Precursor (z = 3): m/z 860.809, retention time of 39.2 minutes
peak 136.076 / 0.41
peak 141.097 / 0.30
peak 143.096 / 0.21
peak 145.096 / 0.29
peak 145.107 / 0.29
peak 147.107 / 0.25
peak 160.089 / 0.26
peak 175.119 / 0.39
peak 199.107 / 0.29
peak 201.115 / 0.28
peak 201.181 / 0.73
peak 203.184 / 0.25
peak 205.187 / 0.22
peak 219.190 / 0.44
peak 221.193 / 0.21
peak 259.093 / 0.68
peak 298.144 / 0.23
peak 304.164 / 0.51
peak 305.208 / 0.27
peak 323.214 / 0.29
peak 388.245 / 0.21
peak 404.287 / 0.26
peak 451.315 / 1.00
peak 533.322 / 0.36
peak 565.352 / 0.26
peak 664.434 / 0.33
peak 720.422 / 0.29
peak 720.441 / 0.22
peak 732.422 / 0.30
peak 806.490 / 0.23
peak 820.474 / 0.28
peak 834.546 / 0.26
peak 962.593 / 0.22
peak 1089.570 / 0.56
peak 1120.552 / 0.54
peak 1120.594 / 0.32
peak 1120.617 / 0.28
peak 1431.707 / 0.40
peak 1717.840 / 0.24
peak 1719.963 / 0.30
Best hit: (+304.21)-TLSNVADDLLNSAQGIVNK(+304.21)
Probability correct: 90%
Also possible: n/a
Modified residues: an iTRAQ 8-plex tag on the N-terminus and an iTRAQ 8-plex tag on K19
Formula: C97[13C]14H190N30[15N]2O37
Calculated monoisotopic mass: 2579.4380 Da
Bonds covered: 7 of 18
Neutral mass: 2579.405 Da
Residues the ladder does not order: T1-N4, V5-D8, L9-A13, G15-I16
Peak assignments:
peak 136.076 / 0.41 [none]
peak 141.097 / 0.30 [none]
peak 143.096 / 0.21 [none]
peak 145.096 / 0.29 [none]
peak 145.107 / 0.29 [none]
peak 147.107 / 0.25 [none]
peak 160.089 / 0.26 [none]
peak 175.119 / 0.39 [none]
peak 199.107 / 0.29 [none]
peak 201.115 / 0.28 [none]
peak 201.181 / 0.73 [none]
peak 203.184 / 0.25 [none]
peak 205.187 / 0.22 [none]
peak 219.190 / 0.44 [none]
peak 221.193 / 0.21 [none]
peak 259.093 / 0.68 [none]
peak 298.144 / 0.23 [none]
peak 304.164 / 0.51 [none]
peak 305.208 / 0.27 [none]
peak 323.214 / 0.29 [none]
peak 388.245 / 0.21 [none]
peak 404.287 / 0.26 [none]
peak 451.315 / 1.00 [y1+]
peak 533.322 / 0.36 [none]
peak 565.352 / 0.26 [y2+]
peak 664.434 / 0.33 [y3+]
peak 720.422 / 0.29 [b4+]
peak 720.441 / 0.22 [none]
peak 732.422 / 0.30 [none]
peak 806.490 / 0.23 [none]
peak 820.474 / 0.28 [none]
peak 834.546 / 0.26 [y5+]
peak 962.593 / 0.22 [y6+]
peak 1089.570 / 0.56 [none]
peak 1120.552 / 0.54 [none]
peak 1120.594 / 0.32 [b8+]
peak 1120.617 / 0.28 [none]
peak 1431.707 / 0.40 [none]
peak 1717.840 / 0.24 [none]
peak 1719.963 / 0.30 [none]

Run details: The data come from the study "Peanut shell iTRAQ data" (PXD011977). The sample under study is from Arachis hypogaea. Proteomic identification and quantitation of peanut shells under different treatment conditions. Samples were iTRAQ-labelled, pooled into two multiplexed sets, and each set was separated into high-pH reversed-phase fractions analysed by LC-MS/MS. Experimental condition: run type: fraction series; material: shell; extract: high-pH reversed-phase peptide fraction; itraq channels: mixed treatment conditions. enzyme=trypsin. Analysis was carried out on TripleTOF 5600.